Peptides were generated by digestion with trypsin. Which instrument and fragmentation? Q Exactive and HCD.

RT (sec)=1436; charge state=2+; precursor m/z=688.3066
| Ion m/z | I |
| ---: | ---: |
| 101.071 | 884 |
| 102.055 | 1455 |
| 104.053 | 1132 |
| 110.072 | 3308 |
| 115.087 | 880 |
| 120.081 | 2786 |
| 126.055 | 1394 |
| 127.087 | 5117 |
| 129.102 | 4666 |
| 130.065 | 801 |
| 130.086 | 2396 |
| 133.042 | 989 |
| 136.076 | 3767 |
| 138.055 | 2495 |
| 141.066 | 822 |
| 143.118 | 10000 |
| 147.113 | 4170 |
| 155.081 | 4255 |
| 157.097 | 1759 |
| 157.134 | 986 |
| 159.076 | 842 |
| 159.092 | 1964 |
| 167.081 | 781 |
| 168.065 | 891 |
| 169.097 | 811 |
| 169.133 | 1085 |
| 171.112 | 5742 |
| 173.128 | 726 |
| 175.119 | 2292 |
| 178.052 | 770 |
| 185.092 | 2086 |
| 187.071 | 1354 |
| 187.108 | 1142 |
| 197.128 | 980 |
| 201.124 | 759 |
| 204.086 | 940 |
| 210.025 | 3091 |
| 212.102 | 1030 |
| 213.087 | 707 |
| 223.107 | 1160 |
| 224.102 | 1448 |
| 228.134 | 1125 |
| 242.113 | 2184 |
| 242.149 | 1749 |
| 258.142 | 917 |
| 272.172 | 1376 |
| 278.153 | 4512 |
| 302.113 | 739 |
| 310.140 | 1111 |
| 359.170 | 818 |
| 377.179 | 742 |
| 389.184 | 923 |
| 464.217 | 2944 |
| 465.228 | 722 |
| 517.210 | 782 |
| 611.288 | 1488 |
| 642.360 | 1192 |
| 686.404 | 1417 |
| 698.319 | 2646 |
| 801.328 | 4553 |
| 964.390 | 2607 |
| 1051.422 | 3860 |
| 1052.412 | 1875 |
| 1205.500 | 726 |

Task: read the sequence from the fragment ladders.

The precursor sits at m/z 688.3066 with charge 2+, so the neutral mass is 1374.599 Da.

The y-ion series, read from the C-terminus, with a start of 19.018 (water plus a proton):
y1 147.113: +128.095 = K
y2 278.153: +131.040 = M
y(n) 464.217: +186.064 = a mass that would fit W, or A + D, or E + G
y(n) 611.288: +147.071 = F
y(n) 698.319: +87.031 = S
y(n) 801.328: +103.009 = C
y(n) 964.390: +163.062 = Y
y(n) 1051.422: +87.032 = S
y(n) 1205.500: +154.078 = a mass that would fit G + P
Final y -> MH+: 170.11 = a mass that would fit A + V, or G + L/I

b series, N-terminal end first, starting from the mass of a proton (1.007):
b2 171.112: +170.105 = a mass that would fit A + V, or G + L/I
b3 228.134: +57.022 = G

Joining the ladders at b 228.134 and y 1051.422: 97.06 = P

Sequence with mass gaps: (170.105 Da)GPSYCSF(186.064 Da)MK.

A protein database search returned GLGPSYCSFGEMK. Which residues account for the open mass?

170.105 Da is GL, whose residues add up to 170.106.
186.064 Da is GE, whose residues add up to 186.064.
The peptide's calculated mass is 1374.595 Da.

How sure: very strong, 99%
Peak assignments: 102.055 E immonium, 104.053 M immonium, 120.081 F immonium, 127.087 internal GP-CO, 129.102 y1-H2O, 130.086 y1-NH3, 136.076 Y immonium, 143.118 a2, 147.113 y1, 155.081 internal GP, 157.097 internal PS-CO, 159.076 internal GE-CO, 167.081 internal PS-H2O, 171.112 b2, 185.092 internal PS, 187.071 internal GE, 224.102 internal GPS-H2O, 228.134 b3, 242.113 internal GPS, 278.153 y2, 389.184 y3-H2O, 464.217 y4, 517.210 y9-H2O 2+, 611.288 y5, 698.319 y6, 801.328 y7, 964.390 y8, 1051.422 y9, 1205.500 y11